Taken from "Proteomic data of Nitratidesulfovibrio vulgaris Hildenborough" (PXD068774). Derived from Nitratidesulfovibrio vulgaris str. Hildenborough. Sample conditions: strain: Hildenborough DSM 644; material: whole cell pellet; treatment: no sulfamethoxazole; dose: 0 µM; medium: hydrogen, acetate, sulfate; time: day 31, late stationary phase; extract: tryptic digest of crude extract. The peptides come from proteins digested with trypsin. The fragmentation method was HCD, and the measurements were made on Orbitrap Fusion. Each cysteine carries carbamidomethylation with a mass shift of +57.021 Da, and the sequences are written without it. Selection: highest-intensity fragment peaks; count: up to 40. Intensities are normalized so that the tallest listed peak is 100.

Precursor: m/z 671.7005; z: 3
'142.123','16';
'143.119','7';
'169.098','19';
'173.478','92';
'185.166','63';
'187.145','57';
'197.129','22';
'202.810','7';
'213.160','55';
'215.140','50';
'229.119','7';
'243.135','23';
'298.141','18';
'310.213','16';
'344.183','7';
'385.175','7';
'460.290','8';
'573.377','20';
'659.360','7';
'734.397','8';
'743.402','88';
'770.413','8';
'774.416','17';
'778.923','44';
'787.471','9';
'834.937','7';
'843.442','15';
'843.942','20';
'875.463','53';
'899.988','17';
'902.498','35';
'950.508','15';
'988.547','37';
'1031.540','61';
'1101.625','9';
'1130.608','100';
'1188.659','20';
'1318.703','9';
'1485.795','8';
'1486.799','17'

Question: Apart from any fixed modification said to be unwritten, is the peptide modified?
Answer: None.

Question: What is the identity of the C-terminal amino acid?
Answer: K, that is, lysine.

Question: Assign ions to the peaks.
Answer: 169.10 [int. AP], 187.15 [a2], 197.13 [b2-18], 215.14 [b2], 229.12 [int. EV], 243.14 [int. LE], 298.14 [int. EAP], 310.21 [b3-18], 344.18 [int. TLE], 385.18 [int. PAES], 659.36 [y11^2], 734.40 [y13-18^2], 743.40 [y13^2], 770.41 [y14-17^2], 774.42 [y6], 778.92 [y14^2], 834.94 [y15-17^2], 843.44 [y15^2], 843.94 [y15^2+i], 875.46 [y7], 899.99 [y16^2], 950.51 [y17^2], 988.55 [y8], 1101.63 [y9], 1188.66 [y10], 1485.80 [y13]

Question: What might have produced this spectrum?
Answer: ITLEAPAESLLTNEEVRK
ID confidence: 99%

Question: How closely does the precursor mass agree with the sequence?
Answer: The theoretical m/z is 671.7003, which gives an error of +0.3 ppm.